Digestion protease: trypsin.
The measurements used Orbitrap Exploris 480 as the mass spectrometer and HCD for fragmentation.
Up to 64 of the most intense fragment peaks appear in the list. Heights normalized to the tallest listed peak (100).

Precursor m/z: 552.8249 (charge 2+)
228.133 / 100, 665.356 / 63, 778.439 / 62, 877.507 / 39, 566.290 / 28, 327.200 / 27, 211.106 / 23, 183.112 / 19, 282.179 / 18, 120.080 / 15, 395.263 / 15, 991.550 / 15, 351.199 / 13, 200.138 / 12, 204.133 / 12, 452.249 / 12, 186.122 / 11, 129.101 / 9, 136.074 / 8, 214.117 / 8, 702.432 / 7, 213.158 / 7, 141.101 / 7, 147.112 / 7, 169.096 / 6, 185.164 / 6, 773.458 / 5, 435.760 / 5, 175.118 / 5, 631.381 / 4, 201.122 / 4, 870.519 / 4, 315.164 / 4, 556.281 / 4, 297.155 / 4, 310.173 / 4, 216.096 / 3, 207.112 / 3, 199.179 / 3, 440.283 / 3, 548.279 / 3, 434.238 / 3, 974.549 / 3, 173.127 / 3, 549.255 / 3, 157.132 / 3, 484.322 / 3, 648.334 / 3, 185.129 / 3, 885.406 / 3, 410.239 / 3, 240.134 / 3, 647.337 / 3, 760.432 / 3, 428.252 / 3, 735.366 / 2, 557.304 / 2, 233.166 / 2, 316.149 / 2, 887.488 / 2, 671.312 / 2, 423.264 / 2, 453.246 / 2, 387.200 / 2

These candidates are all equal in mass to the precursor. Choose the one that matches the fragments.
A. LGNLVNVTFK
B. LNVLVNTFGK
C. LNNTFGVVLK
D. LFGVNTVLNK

B. The b and y ions that match come to 2 for A, 12 for B, 4 for C and 2 for D.

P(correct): 0.99
Explained peaks: y1 147.112, y2 204.133, y3 351.199, y4 452.249, y5 566.290, y6 665.356, y7 778.439, y8 877.507, y9 991.550, b2 228.133, b3 327.200, b4 440.283, y1-H2O 129.101, y2-H2O 186.122, y4-H2O 434.238, y5-H2O 548.279, y6-NH3 648.334, y7-H2O 760.432, b2-NH3 211.106, b3-NH3 310.173, a2 200.138, internal-VL-CO 185.164, internal-VL 213.158, internal-NV 214.117, internal-NT 216.096, internal-VNT-H2O 297.155, internal-VNT 315.164, immonium F 120.080